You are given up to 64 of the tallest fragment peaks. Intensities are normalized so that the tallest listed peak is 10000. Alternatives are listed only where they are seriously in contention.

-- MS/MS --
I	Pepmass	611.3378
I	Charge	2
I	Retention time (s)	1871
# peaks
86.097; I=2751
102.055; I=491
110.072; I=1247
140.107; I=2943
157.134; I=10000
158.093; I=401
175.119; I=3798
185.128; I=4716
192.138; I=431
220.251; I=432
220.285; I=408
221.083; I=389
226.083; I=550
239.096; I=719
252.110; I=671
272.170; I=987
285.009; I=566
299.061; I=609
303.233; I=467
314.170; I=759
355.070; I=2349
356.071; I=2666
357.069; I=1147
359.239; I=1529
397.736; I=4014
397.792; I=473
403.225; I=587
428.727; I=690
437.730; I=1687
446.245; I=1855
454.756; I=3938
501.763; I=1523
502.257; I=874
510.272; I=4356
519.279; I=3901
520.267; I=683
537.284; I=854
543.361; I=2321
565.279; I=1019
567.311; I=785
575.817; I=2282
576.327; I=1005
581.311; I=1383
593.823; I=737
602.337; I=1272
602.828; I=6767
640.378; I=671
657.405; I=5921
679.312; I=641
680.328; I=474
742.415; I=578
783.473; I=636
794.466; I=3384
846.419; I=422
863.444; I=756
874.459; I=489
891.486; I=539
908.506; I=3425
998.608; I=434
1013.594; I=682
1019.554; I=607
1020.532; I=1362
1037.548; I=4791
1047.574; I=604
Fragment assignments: 175.12 y1; 359.24 y2; 543.36 y3; 657.41 y4; 794.47 y5; 397.74 y5²⁺; 908.51 y6; 454.76 y6²⁺; 1037.55 y7; 519.28 y7²⁺; 575.82 y8²⁺; 185.13 b2; 314.17 b3; 565.28 b5; 679.31 b6; 863.44 b7; 1047.57 b8; 158.09 y1-NH3; 640.38 y4-NH3; 891.49 y6-NH3; 446.25 y6-NH3²⁺; 1019.55 y7-H2O; 1020.53 y7-NH3; 510.27 y7-H2O²⁺; 567.31 y8-NH3²⁺; 846.42 b7-NH3; 157.13 a2; 602.34 parent-H2O²⁺; 602.83 parent-NH3²⁺; 252.11 int(NH); 86.10 imm. L/I; 102.06 imm. E; 110.07 imm. H
Proposed peptides:
  AIENHNK[Propionyl]K[Propionyl]R: 0.90
Modifications: propionylation on K7 and propionylation on K8; Calculated mass: 1220.6626 Da; Mass error: -1.2 ppm; Intensity explained: 74%; Backbone bonds with an ion: 8 of 8; Protein match: E3 SUMO-protein ligase NSE2 (NSMCE2, Q96MF7); Neutral mass: 1220.661 Da; Residues the ladder does not order: none

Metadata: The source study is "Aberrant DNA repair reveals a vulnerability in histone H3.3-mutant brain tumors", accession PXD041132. The sample under study is from Homo sapiens. Sample conditions: strain: U2OS; material: cells (histone gel bands from total extract). The proteins underwent trypsin digestion. Recorded with HCD fragmentation (instrument: Q Exactive HF).